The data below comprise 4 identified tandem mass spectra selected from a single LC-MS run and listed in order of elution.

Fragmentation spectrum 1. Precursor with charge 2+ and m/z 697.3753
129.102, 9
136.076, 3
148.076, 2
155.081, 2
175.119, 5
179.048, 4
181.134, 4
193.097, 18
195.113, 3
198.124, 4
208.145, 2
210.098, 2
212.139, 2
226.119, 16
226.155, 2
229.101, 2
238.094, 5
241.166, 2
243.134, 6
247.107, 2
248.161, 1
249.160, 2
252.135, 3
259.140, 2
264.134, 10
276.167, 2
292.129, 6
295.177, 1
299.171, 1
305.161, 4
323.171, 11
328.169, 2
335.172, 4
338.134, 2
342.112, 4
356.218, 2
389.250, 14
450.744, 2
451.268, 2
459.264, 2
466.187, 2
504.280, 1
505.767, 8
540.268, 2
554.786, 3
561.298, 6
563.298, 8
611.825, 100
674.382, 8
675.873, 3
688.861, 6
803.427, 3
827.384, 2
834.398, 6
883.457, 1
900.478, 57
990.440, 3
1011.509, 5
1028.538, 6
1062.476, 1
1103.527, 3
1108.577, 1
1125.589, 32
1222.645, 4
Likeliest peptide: [Carbamyl]-KPPQPELGDLTR
ID confidence: 99%
Ions assigned:
611.825 y11²⁺
900.478 y8
1125.589 y10
226.119 int(PQ)
389.250 y3
323.171 int(PPQ)
563.298 y10²⁺
674.382 y6
505.767 y9-H2O²⁺
1028.538 y9
561.298 y5
243.134 int(EL)
688.861 precursor-NH3²⁺
175.119 y1
1011.509 y9-NH3
1222.645 y11
198.124 int(PQ-CO)
252.135 b2-NH3
803.427 y7
554.786 y10-NH3²⁺
195.113 int(PP)
241.166 a2
450.744 y8²⁺
276.167 y2
259.140 y2-NH3
504.280 y4
883.457 y8-NH3

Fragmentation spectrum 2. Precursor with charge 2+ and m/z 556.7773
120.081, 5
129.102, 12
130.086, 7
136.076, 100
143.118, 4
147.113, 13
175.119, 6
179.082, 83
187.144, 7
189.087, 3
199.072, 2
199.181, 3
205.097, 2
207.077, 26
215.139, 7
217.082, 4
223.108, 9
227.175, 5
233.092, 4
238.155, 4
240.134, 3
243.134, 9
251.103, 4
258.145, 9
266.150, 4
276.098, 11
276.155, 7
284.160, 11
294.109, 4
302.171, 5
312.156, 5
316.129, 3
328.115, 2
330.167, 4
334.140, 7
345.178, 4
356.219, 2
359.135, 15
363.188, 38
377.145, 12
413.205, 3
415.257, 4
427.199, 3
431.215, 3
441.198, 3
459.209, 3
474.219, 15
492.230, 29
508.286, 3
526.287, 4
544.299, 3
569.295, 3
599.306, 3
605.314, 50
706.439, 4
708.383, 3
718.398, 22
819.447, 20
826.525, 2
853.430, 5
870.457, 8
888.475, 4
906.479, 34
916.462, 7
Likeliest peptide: [Carbamyl]-YSTLLESEK
ID confidence: 99%
Ions assigned:
136.076 imm. Y
179.082 a1
605.314 y5
363.188 y3
906.479 y8
492.230 y4
207.077 b1
718.398 y6
819.447 y7
474.219 y4-H2O
147.113 y1
377.145 b3-H2O
129.102 y1-H2O
276.098 b2-H2O
284.160 int(STL-H2O)
258.145 y2-H2O
243.134 int(LE)
187.144 int(TL-CO)
276.155 y2
215.139 int(TL)
130.086 y1-NH3
227.175 int(LL)
302.171 int(STL)
312.156 int(LES-H2O)
415.257 int(STLL)
888.475 y8-H2O
330.167 int(LES)
294.109 b2
345.178 y3-H2O
217.082 int(ES)
459.209 int(LESE)
199.181 int(LL-CO)
189.087 int(ST)
356.219 int(LLE)
199.072 int(ES-H2O)

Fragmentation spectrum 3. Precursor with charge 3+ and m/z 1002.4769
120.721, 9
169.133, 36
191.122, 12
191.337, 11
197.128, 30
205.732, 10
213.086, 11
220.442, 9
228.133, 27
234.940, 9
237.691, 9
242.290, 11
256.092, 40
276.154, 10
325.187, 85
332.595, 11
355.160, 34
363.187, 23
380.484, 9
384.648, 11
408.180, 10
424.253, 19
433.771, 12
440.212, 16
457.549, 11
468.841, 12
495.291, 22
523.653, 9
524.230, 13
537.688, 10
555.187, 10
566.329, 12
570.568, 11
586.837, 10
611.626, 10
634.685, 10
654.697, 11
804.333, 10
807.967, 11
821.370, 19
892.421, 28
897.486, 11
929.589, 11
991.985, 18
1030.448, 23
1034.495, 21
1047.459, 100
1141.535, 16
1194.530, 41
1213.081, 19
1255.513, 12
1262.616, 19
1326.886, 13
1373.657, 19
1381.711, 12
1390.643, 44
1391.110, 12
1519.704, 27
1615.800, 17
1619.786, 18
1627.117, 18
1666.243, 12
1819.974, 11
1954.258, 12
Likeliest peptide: [Carbamyl]-DPVQVAAPSDHGVGIEPVFPENTENSEK
ID confidence: 90%
Ions assigned:
1047.459 y9
325.187 int(PVQ)
1390.643 y12
1194.530 y10
256.092 b2
355.160 b3
1519.704 y13
1030.448 y9-NH3
363.187 y3
495.291 int(PVQVA)
1373.657 b14
821.370 y7
424.253 int(PVQV)
991.985 y18²⁺
1615.800 b16
1141.535 y21²⁺
524.230 y9²⁺
566.329 int(PVQVAA)
276.154 y2
804.333 y7-NH3

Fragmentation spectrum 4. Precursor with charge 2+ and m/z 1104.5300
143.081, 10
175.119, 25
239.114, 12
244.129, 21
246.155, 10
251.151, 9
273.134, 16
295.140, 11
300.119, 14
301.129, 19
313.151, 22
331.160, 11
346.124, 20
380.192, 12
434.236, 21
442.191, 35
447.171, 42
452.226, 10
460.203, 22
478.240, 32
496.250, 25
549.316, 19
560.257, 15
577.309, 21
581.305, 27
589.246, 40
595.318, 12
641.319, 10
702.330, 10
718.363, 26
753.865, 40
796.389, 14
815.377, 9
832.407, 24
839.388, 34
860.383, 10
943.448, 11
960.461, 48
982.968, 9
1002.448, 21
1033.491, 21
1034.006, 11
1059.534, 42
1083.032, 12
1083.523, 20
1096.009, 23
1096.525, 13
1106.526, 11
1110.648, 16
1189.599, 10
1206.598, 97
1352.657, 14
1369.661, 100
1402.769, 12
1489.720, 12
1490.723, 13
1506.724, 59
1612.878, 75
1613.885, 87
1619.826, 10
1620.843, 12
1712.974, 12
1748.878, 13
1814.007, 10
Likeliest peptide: [Carbamyl]-VTSEELHYFVQNHFTSAR
ID confidence: 99%
Ions assigned:
1369.661 y11
1206.598 y10
1506.724 y12
960.461 y8
1059.534 y9
447.171 int(TSEE)
753.865 y12²⁺
589.246 b5
442.191 b4-H2O
839.388 b7
581.305 y5
718.363 y6
175.119 y1
832.407 y7
1096.009 precursor-NH3²⁺
460.203 b4
313.151 b3-H2O
244.129 b2
434.236 y4
1002.448 b8
1033.491 y17²⁺
346.124 int(SEE)
301.129 int(HY)
273.134 int(HY-CO)
380.192 int(ELH)
331.160 b3
143.081 b1
702.330 b6
246.155 y2
251.151 int(LH)
982.968 y16²⁺
815.377 y7-NH3

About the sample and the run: Sample organism: Homo sapiens. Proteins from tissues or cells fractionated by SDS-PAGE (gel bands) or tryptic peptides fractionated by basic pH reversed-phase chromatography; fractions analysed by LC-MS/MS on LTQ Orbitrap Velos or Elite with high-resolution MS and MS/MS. Conditions of this sample: clinical group: histologically normal; time: adult; material: monocytes; extract: basic reversed-phase peptide fractionation; method: basic reversed-phase fractionation, LTQ Orbitrap Elite; fraction: 18. Cleaved with trypsin. Fragmentation method: HCD.